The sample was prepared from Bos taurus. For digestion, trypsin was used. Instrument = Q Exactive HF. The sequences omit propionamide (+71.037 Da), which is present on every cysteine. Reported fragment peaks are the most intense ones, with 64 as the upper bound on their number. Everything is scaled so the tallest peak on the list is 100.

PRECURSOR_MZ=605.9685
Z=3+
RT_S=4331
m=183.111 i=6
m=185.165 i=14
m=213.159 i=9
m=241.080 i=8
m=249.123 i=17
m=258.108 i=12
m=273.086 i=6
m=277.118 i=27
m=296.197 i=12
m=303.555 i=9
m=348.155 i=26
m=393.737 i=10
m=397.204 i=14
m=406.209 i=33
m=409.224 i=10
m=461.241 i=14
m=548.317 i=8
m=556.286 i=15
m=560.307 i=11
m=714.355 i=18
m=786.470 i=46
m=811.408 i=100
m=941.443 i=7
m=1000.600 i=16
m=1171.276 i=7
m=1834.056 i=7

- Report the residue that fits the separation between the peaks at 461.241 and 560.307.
  The step is 99.066; valine (V) has residue mass 99.068 and matches it.

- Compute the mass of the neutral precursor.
  Result 1814.884 Da; calc: (m/z − 1.00728) × 3.

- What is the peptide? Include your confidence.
  FEALVSTQEPGTFSFR - very strong

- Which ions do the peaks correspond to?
    811.408 y7
  406.209 y7^2
  277.118 b2
  348.155 b3
  714.355 y6
  249.123 a2
  556.286 y4
  461.241 b4
  185.165 internal-LV-28
  397.204 y7-18^2
  258.108 internal-QE
  560.307 b5
  213.159 internal-LV

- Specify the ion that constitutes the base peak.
  That's y7 at m/z 811.408, in other words the last 7 residues (PGTFSFR), charge 1+.